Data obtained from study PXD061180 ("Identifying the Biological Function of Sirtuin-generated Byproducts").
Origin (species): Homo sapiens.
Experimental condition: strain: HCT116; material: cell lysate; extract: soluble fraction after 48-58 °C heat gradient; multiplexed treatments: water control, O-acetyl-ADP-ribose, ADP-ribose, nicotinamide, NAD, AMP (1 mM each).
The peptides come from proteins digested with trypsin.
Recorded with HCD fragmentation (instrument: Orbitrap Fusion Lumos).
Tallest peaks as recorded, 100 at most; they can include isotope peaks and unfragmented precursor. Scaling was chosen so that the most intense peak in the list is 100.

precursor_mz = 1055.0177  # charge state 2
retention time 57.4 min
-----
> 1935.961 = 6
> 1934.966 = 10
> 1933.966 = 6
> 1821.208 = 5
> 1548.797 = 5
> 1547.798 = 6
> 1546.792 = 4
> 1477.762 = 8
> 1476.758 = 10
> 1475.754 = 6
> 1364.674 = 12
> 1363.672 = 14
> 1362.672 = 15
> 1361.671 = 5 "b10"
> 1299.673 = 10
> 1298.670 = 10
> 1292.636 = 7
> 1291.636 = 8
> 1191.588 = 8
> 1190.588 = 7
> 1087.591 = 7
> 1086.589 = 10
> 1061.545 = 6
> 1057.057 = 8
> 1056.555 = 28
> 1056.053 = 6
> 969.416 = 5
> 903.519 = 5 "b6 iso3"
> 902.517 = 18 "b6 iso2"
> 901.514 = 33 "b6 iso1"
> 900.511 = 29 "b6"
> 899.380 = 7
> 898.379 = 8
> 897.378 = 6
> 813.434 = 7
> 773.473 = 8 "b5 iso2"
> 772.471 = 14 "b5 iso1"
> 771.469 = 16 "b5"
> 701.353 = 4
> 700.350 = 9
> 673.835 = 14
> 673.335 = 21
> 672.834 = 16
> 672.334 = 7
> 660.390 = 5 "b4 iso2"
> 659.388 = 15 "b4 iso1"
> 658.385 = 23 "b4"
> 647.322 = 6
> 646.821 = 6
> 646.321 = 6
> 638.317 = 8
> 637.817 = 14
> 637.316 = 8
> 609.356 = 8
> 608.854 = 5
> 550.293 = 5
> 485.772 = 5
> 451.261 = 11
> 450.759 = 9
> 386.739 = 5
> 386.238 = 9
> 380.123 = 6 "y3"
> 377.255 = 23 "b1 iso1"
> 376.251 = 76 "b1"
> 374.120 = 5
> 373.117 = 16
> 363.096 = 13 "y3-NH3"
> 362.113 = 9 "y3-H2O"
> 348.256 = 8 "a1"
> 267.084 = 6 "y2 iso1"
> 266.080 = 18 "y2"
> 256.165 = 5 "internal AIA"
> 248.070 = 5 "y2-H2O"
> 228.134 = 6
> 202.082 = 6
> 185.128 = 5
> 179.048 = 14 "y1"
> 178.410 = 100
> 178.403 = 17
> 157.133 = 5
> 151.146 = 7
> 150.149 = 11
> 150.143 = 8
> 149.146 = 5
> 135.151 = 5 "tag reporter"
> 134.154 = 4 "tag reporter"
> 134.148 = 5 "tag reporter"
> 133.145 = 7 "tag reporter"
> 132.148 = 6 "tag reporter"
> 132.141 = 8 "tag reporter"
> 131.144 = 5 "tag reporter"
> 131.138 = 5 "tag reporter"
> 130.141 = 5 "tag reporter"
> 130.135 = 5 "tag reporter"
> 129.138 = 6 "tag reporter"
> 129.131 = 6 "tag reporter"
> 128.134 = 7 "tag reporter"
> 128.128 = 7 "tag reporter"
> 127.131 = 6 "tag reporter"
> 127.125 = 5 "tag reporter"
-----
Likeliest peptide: [+304.2071]-APGQLEC[+57.0215]ETAIAALNSC[+57.0215]
Assignment confidence: 99%
Modified residues: a TMTpro tag on the N-terminus, carbamidomethylation on C7 and carbamidomethylation on C17
Calculated mass: 2108.0203 Da
Mass error: +0.3 ppm
Matched intensity: 42%
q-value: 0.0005
Cleavage: one end was not made by the enzyme
Order taken from the database: P2-Q4, C7-A10, I11-L14